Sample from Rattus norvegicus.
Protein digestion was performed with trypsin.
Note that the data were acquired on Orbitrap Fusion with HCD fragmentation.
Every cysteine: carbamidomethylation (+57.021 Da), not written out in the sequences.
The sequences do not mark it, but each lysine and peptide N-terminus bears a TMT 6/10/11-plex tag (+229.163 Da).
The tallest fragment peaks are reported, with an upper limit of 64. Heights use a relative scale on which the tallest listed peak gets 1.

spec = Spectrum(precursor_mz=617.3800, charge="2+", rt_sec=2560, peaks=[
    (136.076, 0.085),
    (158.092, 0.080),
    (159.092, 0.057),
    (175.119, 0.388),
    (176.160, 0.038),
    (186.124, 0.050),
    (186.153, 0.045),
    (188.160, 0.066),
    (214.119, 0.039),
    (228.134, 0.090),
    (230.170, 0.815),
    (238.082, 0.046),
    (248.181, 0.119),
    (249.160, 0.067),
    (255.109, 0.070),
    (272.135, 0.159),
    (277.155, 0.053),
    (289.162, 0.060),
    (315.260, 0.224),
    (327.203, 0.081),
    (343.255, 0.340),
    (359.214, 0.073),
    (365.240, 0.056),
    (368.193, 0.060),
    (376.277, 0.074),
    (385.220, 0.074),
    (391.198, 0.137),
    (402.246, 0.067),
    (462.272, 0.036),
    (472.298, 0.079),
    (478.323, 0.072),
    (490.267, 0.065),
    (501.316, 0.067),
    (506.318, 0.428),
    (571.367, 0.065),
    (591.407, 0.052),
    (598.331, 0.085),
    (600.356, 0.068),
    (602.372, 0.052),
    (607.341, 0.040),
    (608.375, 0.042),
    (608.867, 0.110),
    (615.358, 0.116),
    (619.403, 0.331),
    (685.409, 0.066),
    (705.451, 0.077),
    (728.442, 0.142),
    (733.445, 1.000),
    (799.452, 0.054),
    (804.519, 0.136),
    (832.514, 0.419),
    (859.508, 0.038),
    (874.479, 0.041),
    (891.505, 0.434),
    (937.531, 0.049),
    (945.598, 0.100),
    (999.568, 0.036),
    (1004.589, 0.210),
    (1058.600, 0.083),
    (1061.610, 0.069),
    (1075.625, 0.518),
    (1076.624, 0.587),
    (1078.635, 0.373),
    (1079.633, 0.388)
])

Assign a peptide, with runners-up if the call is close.
- LYLNVLNR, probability 99%

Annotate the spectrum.
  136.076 imm(Y)
  158.092 y1-17
  175.119 y1
  186.124 int(NV-28)
  214.119 int(NV)
  228.134 int(LN)
  230.170 whole tag
  249.160 int(YL-28)
  272.135 y2-17
  277.155 int(YL)
  289.162 y2
  315.260 a1
  327.203 int(LNV)
  343.255 b1
  385.220 y3-17
  391.198 int(YLN)
  402.246 y3
  478.323 a2
  490.267 int(YLNV)
  501.316 y4
  506.318 b2
  591.407 a3
  598.331 y5-17
  608.375 p-18^2
  608.867 p-17^2
  615.358 y5
  619.403 b3
  705.451 a4
  728.442 y6
  733.445 b4
  804.519 a5
  832.514 b5
  874.479 y7-17
  891.505 y7
  945.598 b6

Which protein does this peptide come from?
Mitochondrial-processing peptidase subunit alpha (Pmpca, P20069), residues 362 to 369.

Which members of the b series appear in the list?
b1, b2, b3, b4, b5 and b6.

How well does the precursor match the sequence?
The expected m/z is 617.3795, making the error +0.9 ppm.